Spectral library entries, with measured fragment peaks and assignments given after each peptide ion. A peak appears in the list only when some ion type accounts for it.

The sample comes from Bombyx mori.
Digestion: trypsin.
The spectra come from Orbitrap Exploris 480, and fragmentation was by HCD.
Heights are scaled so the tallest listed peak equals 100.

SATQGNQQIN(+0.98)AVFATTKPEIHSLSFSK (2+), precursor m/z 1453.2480
230.115	11	int TQ
234.146	7	y2
300.131	8	int QGN
371.169	6	int NQQ
428.190	14	int QGNQ
445.209	6	b5
468.249	22	y4
542.221	9	b6-NH3
559.252	11	b6
581.334	12	y5
668.367	31	y6
670.282	17	b7-NH3
687.311	27	b7
797.360	13	b8-H2O
798.346	24	b8-NH3
805.427	33	y7
815.370	31	b8
910.444	14	b9-H2O
911.437	26	b9-NH3
918.512	16	y8
928.456	28	b9
1026.459	6	b10-NH3
1043.483	18	b10
1114.521	7	b11
1126.597	10	y10-H2O
1144.608	100	y10
1213.595	8	b12
1259.660	7	y23++
1272.705	17	y11
1444.250	13	prec-H2O++
1444.745	41	prec-NH3++
1474.801	23	y13
1545.838	22	y14
1692.916	37	y15
1791.985	23	y16
1863.019	55	y17
1960.032	9	y18-H2O
1978.045	74	y18
2091.134	21	y19
2202.169	8	y20-NH3
2219.188	6	y20
Assignment confidence: 99%